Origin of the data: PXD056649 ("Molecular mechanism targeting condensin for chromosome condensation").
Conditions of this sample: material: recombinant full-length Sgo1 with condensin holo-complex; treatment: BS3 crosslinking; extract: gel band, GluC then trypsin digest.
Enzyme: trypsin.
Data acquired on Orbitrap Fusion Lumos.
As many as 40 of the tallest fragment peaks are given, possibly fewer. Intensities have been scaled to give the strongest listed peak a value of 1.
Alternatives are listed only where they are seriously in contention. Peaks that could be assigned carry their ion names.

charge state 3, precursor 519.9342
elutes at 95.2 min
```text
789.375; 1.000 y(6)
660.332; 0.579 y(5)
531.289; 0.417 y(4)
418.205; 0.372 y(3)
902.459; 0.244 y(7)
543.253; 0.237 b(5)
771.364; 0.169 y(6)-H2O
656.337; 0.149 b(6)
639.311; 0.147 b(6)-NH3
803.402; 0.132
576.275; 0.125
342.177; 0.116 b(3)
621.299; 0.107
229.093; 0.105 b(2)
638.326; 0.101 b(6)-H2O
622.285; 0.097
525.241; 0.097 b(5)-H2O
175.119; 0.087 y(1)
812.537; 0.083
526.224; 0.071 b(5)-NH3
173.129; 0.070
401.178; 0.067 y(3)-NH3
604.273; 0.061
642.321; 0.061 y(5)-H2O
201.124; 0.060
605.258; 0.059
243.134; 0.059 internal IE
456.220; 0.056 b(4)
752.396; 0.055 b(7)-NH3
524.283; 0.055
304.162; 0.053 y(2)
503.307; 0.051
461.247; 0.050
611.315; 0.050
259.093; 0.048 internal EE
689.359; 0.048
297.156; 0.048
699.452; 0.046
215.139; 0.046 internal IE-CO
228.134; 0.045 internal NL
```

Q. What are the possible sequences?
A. NNLNSLIEEINER (prob. 0.99)
Likely co-fragmented peptide: SLLLNTLNIDNTAR (3+, m/z 519.96): b(2) 201.124, y(4) 461.247, y(5) 576.275, y(6) 689.359, y(7) 803.402